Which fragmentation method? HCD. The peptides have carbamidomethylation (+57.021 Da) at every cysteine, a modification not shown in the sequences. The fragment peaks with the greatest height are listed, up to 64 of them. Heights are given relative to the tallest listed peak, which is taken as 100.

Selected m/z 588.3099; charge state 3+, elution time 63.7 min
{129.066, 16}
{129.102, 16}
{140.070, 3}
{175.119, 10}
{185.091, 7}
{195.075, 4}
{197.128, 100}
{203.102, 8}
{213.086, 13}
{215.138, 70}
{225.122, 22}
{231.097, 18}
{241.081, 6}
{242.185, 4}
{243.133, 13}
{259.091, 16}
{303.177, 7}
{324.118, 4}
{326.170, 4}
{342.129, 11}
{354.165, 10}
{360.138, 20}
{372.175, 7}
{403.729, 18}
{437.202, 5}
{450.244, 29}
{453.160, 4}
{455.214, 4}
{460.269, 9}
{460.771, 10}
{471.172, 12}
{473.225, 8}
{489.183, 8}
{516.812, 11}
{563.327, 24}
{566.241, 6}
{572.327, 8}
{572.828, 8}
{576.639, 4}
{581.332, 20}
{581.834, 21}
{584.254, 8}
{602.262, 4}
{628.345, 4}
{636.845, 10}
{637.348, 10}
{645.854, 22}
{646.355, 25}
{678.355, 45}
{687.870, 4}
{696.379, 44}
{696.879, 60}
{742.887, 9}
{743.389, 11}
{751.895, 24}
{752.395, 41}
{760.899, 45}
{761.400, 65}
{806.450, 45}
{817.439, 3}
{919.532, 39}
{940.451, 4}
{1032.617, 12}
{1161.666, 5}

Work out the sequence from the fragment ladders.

For the precursor at m/z 588.3099 in charge state 3+, the neutral mass is 1761.908 Da.

From the C-terminus, the y series, with water plus one proton (19.018) as its origin:
y1 175.119: +156.101 = R
y2 303.177: +128.058 = Q
y3 450.244: +147.067 = F
y4 563.327: +113.083 = L/I
y5 678.355: +115.028 = D
y6 806.450: +128.095 = K
y7 919.532: +113.082 = L/I
y8 1032.617: +113.085 = L/I
y9 1161.666: +129.049 = E
Step from the final y ion to the whole peptide (MH+): 601.25 = residues not identified by this step

b-ion ladder, read starting at the N-terminus, from a single proton (1.007):
b2 243.133: +242.126 = a gap, perhaps E + L/I, or K + N
b3 372.175: +129.042 = E
b4 473.225: +101.050 = T
b5 602.262: +129.037 = E

What the steps support is {242.126}ETEELLKDLFQR; they leave the rest open. Leu and Ile weigh the same, so both are written L.

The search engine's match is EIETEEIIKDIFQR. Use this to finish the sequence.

Gap 242.126 -> EI (242.127)
Peptide mass: 1761.915 Da (calculated).

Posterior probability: 0.99
Ion assignments:
175.119 y1
303.177 y2
450.244 y3
563.327 y4
678.355 y5
806.450 y6
403.729 y6 2+
919.532 y7
460.269 y7 2+
1032.617 y8
516.812 y8 2+
1161.666 y9
581.332 y9 2+
645.854 y10 2+
696.379 y11 2+
760.899 y12 2+
817.439 y13 2+
243.133 b2
372.175 b3
473.225 b4
602.262 b5
572.327 y9-H2O 2+
636.845 y10-H2O 2+
637.348 y10-NH3 2+
687.870 y11-NH3 2+
751.895 y12-H2O 2+
225.122 b2-H2O
354.165 b3-H2O
455.214 b4-H2O
584.254 b5-H2O
215.138 a2
203.102 ET-CO internal
213.086 ET-H2O internal
231.097 ET internal
241.081 EE-H2O internal
242.185 IK internal
259.091 EE internal
342.129 ETE-H2O internal
360.138 ETE internal
489.183 ETEE internal
460.771 y7 2+ isotope
572.828 y9-H2O 2+ isotope
581.834 y9 2+ isotope
646.355 y10 2+ isotope
696.879 y11 2+ isotope
752.395 y12-H2O 2+ isotope
761.400 y12 2+ isotope